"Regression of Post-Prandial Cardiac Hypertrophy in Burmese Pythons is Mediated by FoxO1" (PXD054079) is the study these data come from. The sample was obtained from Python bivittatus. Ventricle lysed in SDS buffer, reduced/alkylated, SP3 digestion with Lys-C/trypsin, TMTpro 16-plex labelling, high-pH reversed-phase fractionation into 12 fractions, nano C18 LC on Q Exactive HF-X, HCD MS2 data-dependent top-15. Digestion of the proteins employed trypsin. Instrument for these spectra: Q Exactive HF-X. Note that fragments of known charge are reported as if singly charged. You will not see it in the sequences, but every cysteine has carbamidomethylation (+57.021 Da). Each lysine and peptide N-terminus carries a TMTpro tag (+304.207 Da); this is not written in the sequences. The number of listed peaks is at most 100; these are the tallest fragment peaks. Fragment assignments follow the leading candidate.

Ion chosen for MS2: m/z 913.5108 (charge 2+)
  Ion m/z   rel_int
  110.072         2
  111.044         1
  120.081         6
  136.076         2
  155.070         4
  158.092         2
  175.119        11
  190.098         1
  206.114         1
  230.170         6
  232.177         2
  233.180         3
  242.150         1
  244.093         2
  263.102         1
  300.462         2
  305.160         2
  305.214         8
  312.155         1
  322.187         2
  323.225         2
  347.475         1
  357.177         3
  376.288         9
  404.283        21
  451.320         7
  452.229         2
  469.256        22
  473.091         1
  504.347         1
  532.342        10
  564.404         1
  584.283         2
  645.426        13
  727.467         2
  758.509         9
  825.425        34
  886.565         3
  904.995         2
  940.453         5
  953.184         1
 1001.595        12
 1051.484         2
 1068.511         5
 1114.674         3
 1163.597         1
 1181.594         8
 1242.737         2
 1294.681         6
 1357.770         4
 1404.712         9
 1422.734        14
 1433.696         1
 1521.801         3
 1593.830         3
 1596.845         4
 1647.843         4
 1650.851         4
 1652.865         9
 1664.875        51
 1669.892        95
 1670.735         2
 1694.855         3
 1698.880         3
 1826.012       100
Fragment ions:
ion	m/z
y1	175.119
y2	322.187
y3	469.256
y4	584.283
y6	825.425
y7	940.453
y8	1068.511
y9	1181.594
y10	1294.681
y11	1422.734
b1	404.283
b2	532.342
b3	645.426
b4	758.509
b5	886.565
b6	1001.595
b7	1114.674
b8	1242.737
b9	1357.770
y1-NH3	158.092
y2-NH3	305.160
y3-NH3	452.229
y8-NH3	1051.484
a1	376.288
a2	504.347
prec-NH3^2	904.995
prec	1826.012
internal LQD	357.177
immonium F	120.081
tag ion	305.214
Interpretation: VQLLQDLQDFFR - 0.99
Theoretical neutral mass: 1825.0059 Da | Precursor mass error: +0.6 ppm | Share of listed intensity explained: 58% | Cleavages seen: 11 of 11 | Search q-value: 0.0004 | Measured neutral mass: 1825.007 Da | Residues the ladder does not order: none